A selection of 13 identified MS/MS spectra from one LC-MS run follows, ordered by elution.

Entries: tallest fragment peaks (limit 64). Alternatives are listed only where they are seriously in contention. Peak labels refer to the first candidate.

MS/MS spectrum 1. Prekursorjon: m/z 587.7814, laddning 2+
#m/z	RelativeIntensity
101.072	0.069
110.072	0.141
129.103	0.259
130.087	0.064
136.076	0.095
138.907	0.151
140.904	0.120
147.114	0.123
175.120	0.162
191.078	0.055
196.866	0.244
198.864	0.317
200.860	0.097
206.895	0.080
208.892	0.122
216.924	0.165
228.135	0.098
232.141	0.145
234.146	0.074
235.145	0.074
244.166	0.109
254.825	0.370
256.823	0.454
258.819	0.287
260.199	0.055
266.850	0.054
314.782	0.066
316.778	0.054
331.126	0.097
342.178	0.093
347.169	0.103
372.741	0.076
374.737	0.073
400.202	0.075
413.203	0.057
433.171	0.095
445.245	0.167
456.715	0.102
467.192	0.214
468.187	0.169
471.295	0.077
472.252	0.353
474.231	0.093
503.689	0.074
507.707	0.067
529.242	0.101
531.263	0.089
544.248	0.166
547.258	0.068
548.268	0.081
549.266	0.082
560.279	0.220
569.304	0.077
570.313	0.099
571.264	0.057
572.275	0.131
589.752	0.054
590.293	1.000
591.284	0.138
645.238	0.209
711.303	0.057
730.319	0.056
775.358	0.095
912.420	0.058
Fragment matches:
ion	m/z
y1 +K	147.114
y2 +S	234.146
y4 +PN	445.245
y5 +D	560.279
y7 +SQ	775.358
y8 +H	912.420
y8++	456.715
b3 +YVH	400.202
b6 +SQD	730.319
y1-H2O	129.103
y1-NH3	130.087
a2	235.145
Imm-Q	101.072
Imm-H	110.072
Imm-Y	136.076
Best candidate: YVHSQDPNSK
Match confidence: 99%

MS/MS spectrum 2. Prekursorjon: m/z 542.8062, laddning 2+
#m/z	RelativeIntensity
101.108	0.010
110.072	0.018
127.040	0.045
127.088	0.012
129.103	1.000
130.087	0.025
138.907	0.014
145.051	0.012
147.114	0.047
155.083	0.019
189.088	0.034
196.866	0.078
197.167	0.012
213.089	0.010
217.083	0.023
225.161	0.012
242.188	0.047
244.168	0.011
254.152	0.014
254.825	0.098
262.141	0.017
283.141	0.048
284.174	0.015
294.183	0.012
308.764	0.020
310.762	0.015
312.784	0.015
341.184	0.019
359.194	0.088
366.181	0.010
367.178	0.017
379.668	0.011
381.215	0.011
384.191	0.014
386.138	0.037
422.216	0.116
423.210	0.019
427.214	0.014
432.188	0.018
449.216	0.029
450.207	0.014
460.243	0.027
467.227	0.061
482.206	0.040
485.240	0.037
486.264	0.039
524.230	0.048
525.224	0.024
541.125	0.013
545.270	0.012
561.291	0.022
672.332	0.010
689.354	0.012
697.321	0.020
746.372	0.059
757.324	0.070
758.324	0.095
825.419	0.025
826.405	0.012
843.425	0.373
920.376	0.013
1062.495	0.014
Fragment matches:
ion	m/z
y1 +K	147.114
y2 +D	262.141
y3 +P	359.194
y4 +T	460.243
y5 +T	561.291
y6 +Q	689.354
y7 +G	746.372
y8 +P	843.425
y8++	422.216
y9++ +K	486.264
b2 +IK	242.188
y1-H2O	129.103
y1-NH3	130.087
y3-H2O	341.184
y8-H2O	825.419
y8-NH3	826.405
b2-NH3	225.161
b5-NH3++	254.152
int PGQ	283.141
int PGQT	384.191
int PGQTT	485.240
Imm-K	101.108
Best candidate: IKPGQTTPDK
Match confidence: 99%

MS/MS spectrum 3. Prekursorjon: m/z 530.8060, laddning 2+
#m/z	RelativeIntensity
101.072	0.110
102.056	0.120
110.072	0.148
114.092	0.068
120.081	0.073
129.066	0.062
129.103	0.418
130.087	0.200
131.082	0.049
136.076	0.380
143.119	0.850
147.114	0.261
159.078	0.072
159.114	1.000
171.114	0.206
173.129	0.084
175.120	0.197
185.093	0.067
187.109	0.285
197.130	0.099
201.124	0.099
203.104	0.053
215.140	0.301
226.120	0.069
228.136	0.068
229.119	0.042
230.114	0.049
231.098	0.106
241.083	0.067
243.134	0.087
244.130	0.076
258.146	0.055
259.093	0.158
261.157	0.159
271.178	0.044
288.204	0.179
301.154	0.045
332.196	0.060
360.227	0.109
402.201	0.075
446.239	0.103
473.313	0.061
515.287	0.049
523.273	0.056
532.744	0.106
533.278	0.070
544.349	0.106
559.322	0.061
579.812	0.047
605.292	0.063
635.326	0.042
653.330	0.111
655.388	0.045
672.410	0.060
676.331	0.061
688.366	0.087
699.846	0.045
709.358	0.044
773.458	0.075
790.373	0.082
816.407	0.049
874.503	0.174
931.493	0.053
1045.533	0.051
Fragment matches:
ion	m/z
y1 +K	147.114
y2 +N	261.157
y3 +V	360.227
y4 +L	473.313
y5 +A	544.349
y6 +Q	672.410
y7 +T	773.458
y8 +T	874.503
b2 +SV	187.109
y1-H2O	129.103
y1-NH3	130.087
y2-NH3	244.130
y6-NH3	655.388
a2	159.114
int TQA	301.154
int TTQA	402.201
Imm-Q	101.072
Best candidate: SVTTQALVNK
Match confidence: 99%
Likely co-fragmented peptide: AVEELNDKEINGQK [z=3] - b2 171.114, y3 332.196, y4 446.239, y5 559.322, y6 688.366, y8 931.493, y9 1045.533

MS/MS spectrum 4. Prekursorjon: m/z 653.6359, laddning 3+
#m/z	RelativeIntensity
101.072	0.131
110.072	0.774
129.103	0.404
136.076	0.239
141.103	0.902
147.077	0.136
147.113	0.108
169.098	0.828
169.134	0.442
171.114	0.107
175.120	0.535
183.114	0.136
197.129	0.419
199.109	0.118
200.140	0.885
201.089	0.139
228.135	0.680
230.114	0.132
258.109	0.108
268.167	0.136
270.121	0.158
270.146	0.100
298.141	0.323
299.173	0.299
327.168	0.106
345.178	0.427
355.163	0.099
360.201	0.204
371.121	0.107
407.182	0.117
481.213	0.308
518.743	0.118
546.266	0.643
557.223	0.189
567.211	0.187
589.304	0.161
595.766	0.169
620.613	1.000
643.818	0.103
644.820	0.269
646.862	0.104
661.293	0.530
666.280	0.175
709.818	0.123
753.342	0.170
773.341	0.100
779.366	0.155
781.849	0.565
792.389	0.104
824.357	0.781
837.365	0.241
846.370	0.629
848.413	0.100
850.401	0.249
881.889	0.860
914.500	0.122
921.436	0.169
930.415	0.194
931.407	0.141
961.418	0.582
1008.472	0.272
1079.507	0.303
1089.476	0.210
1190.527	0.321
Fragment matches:
ion	m/z
y1 +R	175.120
y3 +AN	360.201
y5 +GE	546.266
y6 +D	661.293
y7 +Y	824.357
y8 +H	961.418
y8++	481.213
y9 +Q	1089.476
y10 +T	1190.527
y10++	595.766
y12++ +DI	709.818
y13++ +S	753.342
y14++ +G	781.849
y15++ +E	846.370
y16++ +A	881.889
y17++ +P	930.415
y17+++	620.613
b2 +VP	197.129
b3 +A	268.167
y14-NH3++	773.341
y15-H2O++	837.365
a2	169.134
int PA-CO	141.103
int PA	169.098
int AE	201.089
int TQ	230.114
int AEG	258.109
int PAE	298.141
int PAEG	355.163
int PAEGSD	557.223
Imm-Q	101.072
Imm-H	110.072
Imm-Y	136.076
Best candidate: VPAEGSDITQHYDGEANR
Match confidence: 99%
Likely co-fragmented peptide: NLASAALVC(cam)HHN [z=2] - b2 228.135, y2 270.121, b3 299.173, y3 407.182, y4 567.211, y5 666.280, y6 779.366, y7 850.401, y8 921.436, y9 1008.472, y10 1079.507

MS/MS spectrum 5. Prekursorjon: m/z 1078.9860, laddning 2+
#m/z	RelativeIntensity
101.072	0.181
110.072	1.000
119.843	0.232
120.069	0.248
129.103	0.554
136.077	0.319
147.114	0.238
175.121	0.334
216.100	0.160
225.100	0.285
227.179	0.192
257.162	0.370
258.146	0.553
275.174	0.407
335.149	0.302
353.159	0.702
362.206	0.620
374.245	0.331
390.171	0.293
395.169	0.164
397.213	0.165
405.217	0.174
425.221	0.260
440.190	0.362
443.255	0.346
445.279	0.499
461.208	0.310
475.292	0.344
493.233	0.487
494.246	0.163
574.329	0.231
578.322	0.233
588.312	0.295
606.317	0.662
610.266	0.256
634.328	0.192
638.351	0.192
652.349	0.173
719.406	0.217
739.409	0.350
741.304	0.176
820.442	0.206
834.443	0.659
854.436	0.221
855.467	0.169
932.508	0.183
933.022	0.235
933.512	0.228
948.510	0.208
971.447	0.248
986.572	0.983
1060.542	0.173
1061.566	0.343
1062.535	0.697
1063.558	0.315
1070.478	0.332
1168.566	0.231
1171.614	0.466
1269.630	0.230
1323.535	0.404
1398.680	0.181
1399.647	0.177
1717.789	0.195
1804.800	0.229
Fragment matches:
ion	m/z
y1 +K	147.114
y2 +Q	275.174
y3 +V	374.245
y4 +A	445.279
y5 +E	574.329
y7 +PY	834.443
y10 +GYN	1168.566
y11 +T	1269.630
y12 +E	1398.680
y15 +STM	1717.789
y16 +S	1804.800
y17++ +H	971.447
b2 +SQ	216.100
b3 +H	353.159
b4 +S	440.190
b12	1323.535
y1-H2O	129.103
y2-H2O	257.162
y2-NH3	258.146
b3-H2O	335.149
b6-H2O	610.266
b7-H2O	741.304
parent-NH3++	1070.478
int PYE	390.171
int PYEA	461.208
Imm-Q	101.072
Imm-H	110.072
Imm-Y	136.077
Best candidate: SQHSSTMETGYNPYEAVQK
Match confidence: 99%

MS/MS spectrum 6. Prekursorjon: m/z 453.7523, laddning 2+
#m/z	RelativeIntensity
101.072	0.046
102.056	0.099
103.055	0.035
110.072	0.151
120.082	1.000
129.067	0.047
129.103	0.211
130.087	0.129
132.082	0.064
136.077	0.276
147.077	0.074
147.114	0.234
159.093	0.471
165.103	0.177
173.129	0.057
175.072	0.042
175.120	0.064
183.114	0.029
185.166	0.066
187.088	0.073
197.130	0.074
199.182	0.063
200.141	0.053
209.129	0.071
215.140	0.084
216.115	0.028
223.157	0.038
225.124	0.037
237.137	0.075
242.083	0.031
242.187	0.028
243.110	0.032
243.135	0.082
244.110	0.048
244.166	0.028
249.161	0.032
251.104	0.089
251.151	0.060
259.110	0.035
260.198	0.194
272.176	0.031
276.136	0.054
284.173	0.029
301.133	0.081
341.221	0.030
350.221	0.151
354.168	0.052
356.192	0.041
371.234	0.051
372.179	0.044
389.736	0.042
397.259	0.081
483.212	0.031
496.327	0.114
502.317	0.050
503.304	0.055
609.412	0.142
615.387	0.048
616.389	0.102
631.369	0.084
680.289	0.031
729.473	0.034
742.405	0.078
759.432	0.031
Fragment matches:
ion	m/z
y1 +K	147.114
y2 +L	260.198
y5 +ELE	631.369
y6 +Q	759.432
b2 +FQ	276.136
y1-H2O	129.103
y1-NH3	130.087
y2-H2O	242.187
y3-H2O	371.234
y6-NH3	742.405
b2-NH3	259.110
int ELE-H2O	354.168
int ELE	372.179
Imm-Q	101.072
Imm-E	102.056
Imm-F	120.082
Best candidate: FQELELK
Match confidence: 99%

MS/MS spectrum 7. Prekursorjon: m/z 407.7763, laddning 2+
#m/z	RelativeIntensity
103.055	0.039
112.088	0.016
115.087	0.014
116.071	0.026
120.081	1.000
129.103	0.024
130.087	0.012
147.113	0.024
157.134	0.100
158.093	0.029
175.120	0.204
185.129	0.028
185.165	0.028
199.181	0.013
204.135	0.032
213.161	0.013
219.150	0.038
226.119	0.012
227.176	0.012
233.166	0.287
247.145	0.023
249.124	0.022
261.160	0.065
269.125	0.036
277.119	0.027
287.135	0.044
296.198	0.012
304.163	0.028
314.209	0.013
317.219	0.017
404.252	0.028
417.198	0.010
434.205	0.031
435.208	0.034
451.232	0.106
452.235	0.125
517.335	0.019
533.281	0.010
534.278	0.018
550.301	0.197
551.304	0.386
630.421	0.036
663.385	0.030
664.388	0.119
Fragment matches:
ion	m/z
y1 +K	147.113
y2 +G	204.135
y3 +L	317.219
y4 +S	404.252
y5 +L	517.335
y6 +L	630.421
b2 +AI	185.129
y1-H2O	129.103
y1-NH3	130.087
a2	157.134
Best candidate: AILLSLGK
Match confidence: 90%

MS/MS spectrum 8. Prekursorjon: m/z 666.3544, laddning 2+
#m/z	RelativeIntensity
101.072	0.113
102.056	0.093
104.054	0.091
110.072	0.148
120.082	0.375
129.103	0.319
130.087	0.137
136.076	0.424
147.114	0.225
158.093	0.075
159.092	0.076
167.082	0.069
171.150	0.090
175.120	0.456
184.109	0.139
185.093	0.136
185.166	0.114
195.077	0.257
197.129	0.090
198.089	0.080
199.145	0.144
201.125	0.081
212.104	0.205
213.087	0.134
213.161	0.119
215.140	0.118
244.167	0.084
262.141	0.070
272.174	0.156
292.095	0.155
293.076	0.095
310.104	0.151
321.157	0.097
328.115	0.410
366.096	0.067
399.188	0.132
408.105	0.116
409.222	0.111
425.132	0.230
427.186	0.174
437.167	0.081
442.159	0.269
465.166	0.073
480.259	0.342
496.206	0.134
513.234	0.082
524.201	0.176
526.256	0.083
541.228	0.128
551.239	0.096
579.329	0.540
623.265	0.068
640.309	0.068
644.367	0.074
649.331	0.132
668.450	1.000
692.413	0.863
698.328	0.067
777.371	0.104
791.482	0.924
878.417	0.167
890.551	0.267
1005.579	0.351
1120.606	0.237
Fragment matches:
ion	m/z
y1 +R	175.120
y3 +AY	409.222
y4 +A	480.259
y5 +V	579.329
y6 +I	692.413
y7 +V	791.482
y8 +V	890.551
y9 +D	1005.579
y10 +D	1120.606
b2 +NP	212.104
b4 +DD	442.159
b5 +V	541.228
y1-NH3	158.093
y2-NH3	321.157
b2-NH3	195.077
b3-NH3	310.104
b4-NH3	425.132
b5-NH3	524.201
b6-NH3	623.265
a2	184.109
a5	513.234
int VV-CO	171.150
int PD-CO	185.093
int VI-CO	185.166
int VV	199.145
int PD	213.087
int VI	213.161
int PDD	328.115
int PDDV	427.186
int PDDVV	526.256
Imm-Y	136.076
Best candidate: NPDDVVIVAAYR
Match confidence: 99%

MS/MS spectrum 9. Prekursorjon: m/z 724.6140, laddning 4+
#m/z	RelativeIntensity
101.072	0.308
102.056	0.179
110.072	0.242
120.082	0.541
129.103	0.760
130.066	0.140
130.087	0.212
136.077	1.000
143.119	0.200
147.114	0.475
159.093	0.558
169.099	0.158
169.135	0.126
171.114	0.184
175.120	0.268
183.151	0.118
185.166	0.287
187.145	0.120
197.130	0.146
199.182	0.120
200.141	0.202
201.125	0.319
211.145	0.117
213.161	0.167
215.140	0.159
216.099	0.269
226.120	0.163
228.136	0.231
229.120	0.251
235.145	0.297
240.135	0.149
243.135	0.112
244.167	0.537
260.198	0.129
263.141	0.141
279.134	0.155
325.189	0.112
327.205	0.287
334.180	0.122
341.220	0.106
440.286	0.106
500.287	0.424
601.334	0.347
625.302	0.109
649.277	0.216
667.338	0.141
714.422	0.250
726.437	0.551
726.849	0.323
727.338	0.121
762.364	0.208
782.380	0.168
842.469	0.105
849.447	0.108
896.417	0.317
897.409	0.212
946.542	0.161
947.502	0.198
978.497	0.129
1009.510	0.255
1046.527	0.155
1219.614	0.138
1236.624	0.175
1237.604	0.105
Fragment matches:
ion	m/z
y1 +R	175.120
y4 +PVE	500.287
y5 +T	601.334
y6 +L	714.422
b2 +VY	263.141
b12++	726.849
a2	235.145
Imm-Q	101.072
Imm-E	102.056
Imm-F	120.082
Imm-Y	136.077
Best candidate: VYNSFKPMNLEEQGIDTSQLTPVER
Match confidence: 90%
Likely co-fragmented peptide: VLNLINDSEYLR [z=2] - b2 213.161, b3 327.205, b4 440.286, y7 896.417, y10 1236.624

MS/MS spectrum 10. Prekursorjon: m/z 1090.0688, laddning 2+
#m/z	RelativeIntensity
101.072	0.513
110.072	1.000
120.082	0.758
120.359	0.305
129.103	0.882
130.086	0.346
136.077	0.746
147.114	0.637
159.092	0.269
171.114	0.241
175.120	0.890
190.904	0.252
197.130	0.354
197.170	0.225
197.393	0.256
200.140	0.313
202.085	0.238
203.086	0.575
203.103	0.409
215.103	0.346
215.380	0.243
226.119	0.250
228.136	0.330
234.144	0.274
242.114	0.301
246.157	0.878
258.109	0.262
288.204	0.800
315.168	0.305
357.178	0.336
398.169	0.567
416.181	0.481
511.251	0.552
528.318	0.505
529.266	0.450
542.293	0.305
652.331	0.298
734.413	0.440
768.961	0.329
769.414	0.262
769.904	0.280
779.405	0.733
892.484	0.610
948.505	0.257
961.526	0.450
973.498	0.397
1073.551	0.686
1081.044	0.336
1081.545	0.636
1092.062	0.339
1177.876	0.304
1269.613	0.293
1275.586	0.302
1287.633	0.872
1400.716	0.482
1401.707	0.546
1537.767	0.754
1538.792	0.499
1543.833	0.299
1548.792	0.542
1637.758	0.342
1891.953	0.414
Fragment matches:
ion	m/z
y1 +K	147.114
y2 +S	234.144
y12	1287.633
y13 +I	1400.716
y14 +H	1537.767
b2 +DV	215.103
b4 +NS	416.181
b5 +L	529.266
b7 +IH	779.405
b8 +I	892.484
b18++	973.498
y1-H2O	129.103
y1-NH3	130.086
y12-H2O	1269.613
b4-H2O	398.169
b5-H2O	511.251
parent-H2O++	1081.044
parent-NH3++	1081.545
int GAV	228.136
int NSL	315.168
Imm-Q	101.072
Imm-H	110.072
Best candidate: DVNSLIHIGAVSHTMQELSK
Match confidence: 90%

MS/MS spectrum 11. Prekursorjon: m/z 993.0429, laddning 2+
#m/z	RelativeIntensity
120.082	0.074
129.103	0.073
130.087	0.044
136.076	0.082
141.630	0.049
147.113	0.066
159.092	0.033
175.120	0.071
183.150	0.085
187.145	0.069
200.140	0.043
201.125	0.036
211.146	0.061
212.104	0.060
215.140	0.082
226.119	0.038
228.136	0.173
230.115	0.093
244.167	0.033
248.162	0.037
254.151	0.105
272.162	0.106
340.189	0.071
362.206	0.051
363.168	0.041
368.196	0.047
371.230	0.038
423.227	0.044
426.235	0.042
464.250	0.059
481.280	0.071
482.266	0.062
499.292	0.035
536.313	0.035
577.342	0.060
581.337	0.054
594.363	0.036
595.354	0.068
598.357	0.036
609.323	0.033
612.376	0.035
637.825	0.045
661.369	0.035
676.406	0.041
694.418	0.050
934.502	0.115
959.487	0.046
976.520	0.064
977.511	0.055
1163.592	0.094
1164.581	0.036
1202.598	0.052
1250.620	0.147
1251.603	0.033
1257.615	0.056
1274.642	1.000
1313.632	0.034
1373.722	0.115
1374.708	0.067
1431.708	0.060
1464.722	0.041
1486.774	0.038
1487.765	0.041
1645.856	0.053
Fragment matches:
ion	m/z
y1 +R	175.120
y9	934.502
y12 +PQD	1274.642
y12++	637.825
y13 +V	1373.722
b2 +LN	228.136
b5 +LGT	499.292
b6 +L	612.376
y12-NH3	1257.615
b5-H2O	481.280
b5-NH3	482.266
b6-H2O	594.363
b6-NH3	595.354
b7-NH3	694.418
a2	200.140
int TL-CO	187.145
int SL	201.125
int TL	215.140
int PQ	226.119
int LGT-H2O	254.151
int LGT	272.162
int GTLV	371.230
Best candidate: LNLGTLVPQDSNIGTSSLR
Match confidence: 90%

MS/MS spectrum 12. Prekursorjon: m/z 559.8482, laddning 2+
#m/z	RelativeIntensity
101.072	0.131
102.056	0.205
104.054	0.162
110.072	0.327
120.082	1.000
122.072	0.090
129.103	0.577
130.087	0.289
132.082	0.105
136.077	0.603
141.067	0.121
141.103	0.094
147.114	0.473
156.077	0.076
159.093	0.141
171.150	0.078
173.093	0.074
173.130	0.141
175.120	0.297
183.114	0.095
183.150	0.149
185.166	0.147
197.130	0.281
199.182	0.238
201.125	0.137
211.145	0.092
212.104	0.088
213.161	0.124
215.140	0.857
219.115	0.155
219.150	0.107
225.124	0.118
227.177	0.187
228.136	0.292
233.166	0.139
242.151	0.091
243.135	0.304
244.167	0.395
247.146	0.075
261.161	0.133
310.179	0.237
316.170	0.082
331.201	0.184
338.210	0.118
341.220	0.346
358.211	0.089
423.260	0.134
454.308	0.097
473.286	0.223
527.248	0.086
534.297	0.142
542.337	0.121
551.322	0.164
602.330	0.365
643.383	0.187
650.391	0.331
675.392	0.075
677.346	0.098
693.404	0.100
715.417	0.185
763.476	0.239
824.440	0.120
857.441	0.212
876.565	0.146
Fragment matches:
ion	m/z
y1 +K	147.114
y2 +Y	310.179
y3 +L	423.260
y4 +Q	551.322
y5 +V	650.391
y6 +L	763.476
y7 +L	876.565
b2 +EL	243.135
y1-H2O	129.103
y1-NH3	130.087
y4-NH3	534.297
b2-H2O	225.124
b3-H2O	338.210
a1	102.056
a2	215.140
int LVQ	341.220
int LLVQ	454.308
Imm-Q	101.072
Imm-Y	136.077
Best candidate: ELLLVQLYK
Match confidence: 99%

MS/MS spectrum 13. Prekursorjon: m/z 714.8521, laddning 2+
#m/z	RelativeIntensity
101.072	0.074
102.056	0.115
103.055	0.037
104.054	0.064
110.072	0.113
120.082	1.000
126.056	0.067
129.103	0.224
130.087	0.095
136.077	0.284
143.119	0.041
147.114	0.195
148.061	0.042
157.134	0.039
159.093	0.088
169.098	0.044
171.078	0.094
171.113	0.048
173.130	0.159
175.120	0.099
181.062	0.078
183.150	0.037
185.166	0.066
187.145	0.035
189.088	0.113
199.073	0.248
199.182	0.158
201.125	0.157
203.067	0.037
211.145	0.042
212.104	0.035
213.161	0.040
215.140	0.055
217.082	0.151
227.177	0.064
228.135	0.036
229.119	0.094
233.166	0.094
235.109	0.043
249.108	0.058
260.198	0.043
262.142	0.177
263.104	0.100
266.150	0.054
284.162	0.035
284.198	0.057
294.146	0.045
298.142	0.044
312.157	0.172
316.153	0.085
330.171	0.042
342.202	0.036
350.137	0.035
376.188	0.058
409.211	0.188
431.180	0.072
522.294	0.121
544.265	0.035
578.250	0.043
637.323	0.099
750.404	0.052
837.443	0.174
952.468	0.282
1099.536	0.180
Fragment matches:
ion	m/z
y1 +K	147.114
y2 +D	262.142
y3 +F	409.211
y4 +L	522.294
y5 +D	637.323
y6 +L	750.404
y7 +S	837.443
y8 +D	952.468
y9 +F	1099.536
b2 +ES	217.082
b3 +L	330.171
y1-H2O	129.103
y1-NH3	130.087
b2-H2O	199.073
b3-H2O	312.157
a1	102.056
a2	189.088
int SL-CO	173.130
int SL	201.125
int DS	203.067
int LD	229.119
int FD-CO	235.109
int FD	263.104
int DSL-H2O	298.142
int DSL	316.153
int LDL	342.202
int FDS	350.137
int LFD	376.188
int DSLD	431.180
Imm-F	120.082
Best candidate: ESLFDSLDLFDK
Match confidence: 99%

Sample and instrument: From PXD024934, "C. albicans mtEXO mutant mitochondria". Sample from Candida albicans. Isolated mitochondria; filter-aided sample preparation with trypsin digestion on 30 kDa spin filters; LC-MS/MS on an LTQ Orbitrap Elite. Sample details: material: isolated mitochondria; extract: FASP trypsin digest. Proteins were cut into peptides with trypsin. Note that the data were acquired on LTQ Orbitrap Elite with HCD fragmentation.